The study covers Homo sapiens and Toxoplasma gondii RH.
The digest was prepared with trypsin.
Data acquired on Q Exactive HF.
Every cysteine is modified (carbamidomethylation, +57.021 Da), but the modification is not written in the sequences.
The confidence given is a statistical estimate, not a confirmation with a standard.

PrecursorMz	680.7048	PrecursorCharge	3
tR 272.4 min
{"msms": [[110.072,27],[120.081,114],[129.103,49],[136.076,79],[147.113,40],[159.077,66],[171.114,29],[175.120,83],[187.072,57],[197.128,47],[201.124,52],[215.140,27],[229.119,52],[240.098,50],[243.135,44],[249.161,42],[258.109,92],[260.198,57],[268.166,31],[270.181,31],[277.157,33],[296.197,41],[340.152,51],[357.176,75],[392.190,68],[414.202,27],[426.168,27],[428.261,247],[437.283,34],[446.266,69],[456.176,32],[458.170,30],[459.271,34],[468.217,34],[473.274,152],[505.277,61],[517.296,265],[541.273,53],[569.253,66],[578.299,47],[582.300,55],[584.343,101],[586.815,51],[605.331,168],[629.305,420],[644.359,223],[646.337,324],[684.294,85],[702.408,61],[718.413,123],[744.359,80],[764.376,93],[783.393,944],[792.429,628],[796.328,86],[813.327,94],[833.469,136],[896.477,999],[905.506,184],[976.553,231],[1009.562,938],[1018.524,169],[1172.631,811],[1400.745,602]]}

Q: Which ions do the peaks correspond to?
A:
y1	175.12
y4	428.26
y5	646.34
y6	783.39
y7	896.48
y8	1009.56
y8 2+	505.28
y9	1172.63
y9 2+	586.82
y11	1400.75
b2	171.11
b3	270.18
y5-NH3	629.31
y9-NH3 2+	578.30
VE-CO internal	201.12
VE internal	229.12
EQ-H2O internal	240.10
LY-CO internal	249.16
EQ internal	258.11
LY internal	277.16
VEQ internal	357.18
GVEQ internal	414.20
H immonium	110.07
Y immonium	136.08

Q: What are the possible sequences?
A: LGVEQLDLYLIHW[Dioxidation]PGVR (confidence 90%)

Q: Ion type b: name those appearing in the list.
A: b2 and b3.